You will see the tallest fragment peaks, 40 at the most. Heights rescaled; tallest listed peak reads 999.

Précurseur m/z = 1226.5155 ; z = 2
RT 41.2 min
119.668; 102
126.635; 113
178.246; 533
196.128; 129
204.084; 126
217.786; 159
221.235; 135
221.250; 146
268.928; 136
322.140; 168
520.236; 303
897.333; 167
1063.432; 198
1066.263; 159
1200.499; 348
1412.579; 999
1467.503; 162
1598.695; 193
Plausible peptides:
#1 YGTADFAQWPDHNQWDESER [high, 90%]
Precursor mass error: +0.5 ppm; Explained intensity: 47%; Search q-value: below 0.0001; Neutral mass: 2451.016 Da
Fragment annotation:
322.140	b3+
520.236	y4+
1063.432	y8+
1200.499	y9+
1412.579	y11+

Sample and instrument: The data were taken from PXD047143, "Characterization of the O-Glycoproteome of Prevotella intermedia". The sample was obtained from Prevotella intermedia ATCC 25611 = DSM 20706. Sample conditions: strain: ATCC 25611. Proteolysis: trypsin. Spectra from Orbitrap Fusion Lumos.